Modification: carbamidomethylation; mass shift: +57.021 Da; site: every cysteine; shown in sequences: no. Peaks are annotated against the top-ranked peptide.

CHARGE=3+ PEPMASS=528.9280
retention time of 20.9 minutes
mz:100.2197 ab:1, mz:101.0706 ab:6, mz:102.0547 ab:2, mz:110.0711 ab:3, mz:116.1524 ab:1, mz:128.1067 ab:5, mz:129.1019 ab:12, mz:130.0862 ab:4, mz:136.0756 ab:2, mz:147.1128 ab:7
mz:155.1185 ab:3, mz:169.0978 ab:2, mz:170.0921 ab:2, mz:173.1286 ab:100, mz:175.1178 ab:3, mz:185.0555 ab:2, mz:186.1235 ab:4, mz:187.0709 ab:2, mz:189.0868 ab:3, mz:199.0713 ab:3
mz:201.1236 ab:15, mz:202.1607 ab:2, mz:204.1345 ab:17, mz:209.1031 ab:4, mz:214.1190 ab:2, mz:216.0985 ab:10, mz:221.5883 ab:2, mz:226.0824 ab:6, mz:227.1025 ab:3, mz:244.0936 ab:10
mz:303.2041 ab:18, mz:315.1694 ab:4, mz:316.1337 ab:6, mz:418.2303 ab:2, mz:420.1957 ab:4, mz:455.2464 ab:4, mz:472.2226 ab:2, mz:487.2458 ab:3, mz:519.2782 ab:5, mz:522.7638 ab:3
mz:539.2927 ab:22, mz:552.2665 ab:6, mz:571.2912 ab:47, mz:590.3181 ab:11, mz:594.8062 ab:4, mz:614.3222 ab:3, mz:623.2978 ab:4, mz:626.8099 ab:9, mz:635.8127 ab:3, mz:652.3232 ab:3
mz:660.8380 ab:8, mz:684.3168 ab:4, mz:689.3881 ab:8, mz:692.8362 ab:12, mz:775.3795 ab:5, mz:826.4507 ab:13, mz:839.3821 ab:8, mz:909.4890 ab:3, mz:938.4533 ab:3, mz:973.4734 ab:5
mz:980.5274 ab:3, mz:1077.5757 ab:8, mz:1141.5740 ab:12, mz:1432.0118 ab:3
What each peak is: a2 (173.1286) | y11++ (571.2912) | y11-CH4SO++ (539.2927) | y3 (303.2041) | y2 (204.1345) | b2 (201.1236) | y8 (826.4507) | y11 (1141.5740) | y1-H2O (129.1019) | y13++ (692.8362) | y6 (590.3181) | int(NE-CO) (216.0985) | int(NE) (244.0936) | y12-H2O++ (626.8099) | y13-CH4SO++ (660.8380) | y7 (689.3881) | y11-CH4SO (1077.5757) | y1 (147.1128) | int(PAM[Oxidation]HV) (552.2665) | int(PAM[Oxidation]) (316.1337) | int(NE-H2O) (226.0824) | y5 (519.2782) | y9 (973.4734) | y1-NH3 (130.0862) | y9-CH4SO++ (455.2464) | y2-H2O (186.1235) | int(PAM[Oxidation]HVA) (623.2978) | y13-NH3++ (684.3168) | b3 (315.1694) | immonium H (110.0711) | y10-CH4SO (980.5274) | y9++ (487.2458) | y9-CH4SO (909.4890) | y10++ (522.7638) | int(EP) (227.1025) | y12++ (635.8127) | int(VN) (214.1190) | int(PA) (169.0978) | y4 (418.2303) | immonium E (102.0547)
Best hit: TVNEPAM[Oxidation]HVATDVGK - 99%
Monoisotopic mass: 1583.7614 Da; Precursor mass error: +0.5 ppm; Intensity explained: 85%; Bond coverage: 13 of 14; From protein: Perforin-like protein PLP1 (PLP1, S8F8Y9); Neutral mass: 1583.762 Da; Residues whose order the peaks leave open: T1-V2

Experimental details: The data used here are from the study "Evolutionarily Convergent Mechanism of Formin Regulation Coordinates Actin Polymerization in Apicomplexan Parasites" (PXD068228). The sample under study is from Toxoplasma gondii ME49. Sample details: strain: ME49; extract: in-gel tryptic digest. The digestion used trypsin. Data were collected on Orbitrap Eclipse.